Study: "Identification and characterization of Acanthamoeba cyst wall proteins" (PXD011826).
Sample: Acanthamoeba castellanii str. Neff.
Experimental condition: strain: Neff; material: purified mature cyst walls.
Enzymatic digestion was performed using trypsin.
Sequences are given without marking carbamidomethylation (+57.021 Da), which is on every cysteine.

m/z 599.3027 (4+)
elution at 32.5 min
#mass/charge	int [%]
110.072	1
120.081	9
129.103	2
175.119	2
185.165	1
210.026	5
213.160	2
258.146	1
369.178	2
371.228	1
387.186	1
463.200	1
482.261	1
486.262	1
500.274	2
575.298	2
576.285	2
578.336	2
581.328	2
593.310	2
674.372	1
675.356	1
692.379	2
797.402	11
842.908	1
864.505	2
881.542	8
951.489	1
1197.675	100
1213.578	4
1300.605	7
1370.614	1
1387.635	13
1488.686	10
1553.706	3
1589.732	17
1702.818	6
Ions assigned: 175.119 -> y1; 797.402 -> y6; 1213.578 -> y10; 1300.605 -> y11; 1387.635 -> y12; 1488.686 -> y13; 1589.732 -> y14; 1702.818 -> y15; 593.310 -> b5; 692.379 -> b6; 1370.614 -> y12-17; 842.908 -> y15-18(2+); 463.200 -> b4-17; 575.298 -> b5-18; 576.285 -> b5-17; 674.372 -> b6-18; 675.356 -> b6-17; 185.165 -> IV-28 internal; 213.160 -> IV internal; 258.146 -> SGI internal; 110.072 -> imm. H; 120.081 -> imm. F
First choice: QFGFIVLTTSSGIMDHEEARR
Probability correct: 90%
Modified residues: none | Calculated monoisotopic mass: 2393.1798 Da | Mass error: +0.8 ppm | Cleavages seen: 9 of 20 | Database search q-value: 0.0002 | Source protein: Ribosomal protein S8, putative (ACA1_065720, L8GYZ0) | Protein's organism: Acanthamoeba castellanii